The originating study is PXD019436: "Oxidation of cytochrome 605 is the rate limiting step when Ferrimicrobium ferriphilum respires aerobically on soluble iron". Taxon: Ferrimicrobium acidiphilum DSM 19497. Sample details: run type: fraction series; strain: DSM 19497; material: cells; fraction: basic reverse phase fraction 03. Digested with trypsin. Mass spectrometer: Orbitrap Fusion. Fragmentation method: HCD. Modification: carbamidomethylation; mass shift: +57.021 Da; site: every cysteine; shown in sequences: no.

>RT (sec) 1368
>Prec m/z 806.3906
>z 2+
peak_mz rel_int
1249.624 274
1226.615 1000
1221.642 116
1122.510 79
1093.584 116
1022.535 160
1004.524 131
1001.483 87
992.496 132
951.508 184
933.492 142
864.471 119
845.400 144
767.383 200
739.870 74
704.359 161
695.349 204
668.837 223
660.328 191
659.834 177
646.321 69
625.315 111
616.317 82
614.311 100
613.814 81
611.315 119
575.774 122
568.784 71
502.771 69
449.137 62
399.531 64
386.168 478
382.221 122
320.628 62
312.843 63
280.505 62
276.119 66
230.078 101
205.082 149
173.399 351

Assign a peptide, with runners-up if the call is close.
1. VGNDPGARPQSGLSAAD - firm, 99%

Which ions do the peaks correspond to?
205.082 y2; 230.078 ND internal; 276.119 y3; 382.221 RPQ internal; 386.168 b4; 568.784 b12^2; 613.814 y13^2; 614.311 y13^2 M+1; 616.317 b13-H2O^2; 625.315 b13^2; 659.834 b14-H2O^2; 660.328 b14-NH3^2; 668.837 b14^2; 695.349 b15-H2O^2; 704.359 b15^2; 739.870 b16^2; 767.383 b8; 845.400 y9; 992.496 b10; 1221.642 a13; 1226.615 y13; 1249.624 b13